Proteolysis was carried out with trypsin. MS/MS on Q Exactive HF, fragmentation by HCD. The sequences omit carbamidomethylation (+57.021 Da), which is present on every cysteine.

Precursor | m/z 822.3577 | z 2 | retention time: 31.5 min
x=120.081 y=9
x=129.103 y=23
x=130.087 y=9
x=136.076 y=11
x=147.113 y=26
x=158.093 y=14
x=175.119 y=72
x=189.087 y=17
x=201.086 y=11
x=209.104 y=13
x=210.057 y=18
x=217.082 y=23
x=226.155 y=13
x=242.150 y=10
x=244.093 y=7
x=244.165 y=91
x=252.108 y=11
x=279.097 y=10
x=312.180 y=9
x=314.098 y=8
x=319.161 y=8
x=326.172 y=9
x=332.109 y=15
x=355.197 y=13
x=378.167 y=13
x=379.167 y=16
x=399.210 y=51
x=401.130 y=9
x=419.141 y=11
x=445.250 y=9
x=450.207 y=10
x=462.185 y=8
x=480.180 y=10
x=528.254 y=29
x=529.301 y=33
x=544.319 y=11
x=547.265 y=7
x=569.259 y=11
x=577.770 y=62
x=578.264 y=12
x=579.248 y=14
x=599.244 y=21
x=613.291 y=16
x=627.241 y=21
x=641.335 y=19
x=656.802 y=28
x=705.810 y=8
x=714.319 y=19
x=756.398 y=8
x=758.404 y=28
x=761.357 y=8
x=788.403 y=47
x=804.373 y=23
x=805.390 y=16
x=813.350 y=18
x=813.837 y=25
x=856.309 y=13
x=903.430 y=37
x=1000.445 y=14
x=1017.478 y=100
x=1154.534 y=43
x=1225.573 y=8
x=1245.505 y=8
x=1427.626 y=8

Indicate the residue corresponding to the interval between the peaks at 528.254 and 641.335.
Measured gap 113.081 versus residue mass 113.084: a match to leucine or isoleucine (L/I).

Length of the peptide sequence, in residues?
It has 14 residues.

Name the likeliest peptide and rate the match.
1. SEDSAHNDFIESHR | confident

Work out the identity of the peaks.
y8 at 1017.478, y1 at 175.119, y9^2 at 577.770, y3 at 399.210, y6 at 788.403, y9 at 1154.534, y7 at 903.430, y4 at 528.254, y11^2 at 656.802, prec-NH3^2 at 813.837, b2 at 217.082, b6 at 627.241, a6 at 599.244, y5 at 641.335, y12^2 at 714.319, prec-H2O^2 at 813.350, a2 at 189.087, y10^2 at 613.291, b3 at 332.109, y8-NH3 at 1000.445, y1-NH3 at 158.093, int. AH at 209.104, b8 at 856.309, b4 at 419.141, int. HN at 252.108, y9-NH3^2 at 569.259, y2 at 312.180, imm F at 120.081, b4-H2O at 401.130, y10 at 1225.573, y12 at 1427.626, b3-H2O at 314.098, b11 at 1245.505, y12-NH3^2 at 705.810

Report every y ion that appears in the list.
y1, y2, y3, y4, y5, y6, y7, y8, y9, y10, y11 and y12.

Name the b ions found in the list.
b2, b3, b4, b6, b8 and b11.

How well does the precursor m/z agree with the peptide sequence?
By calculation the m/z is 822.3559, which means an error of +2.2 ppm.

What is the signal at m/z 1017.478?
It is y8 at m/z 1017.478: the last 8 residues (NDFIESHR), charge 1+.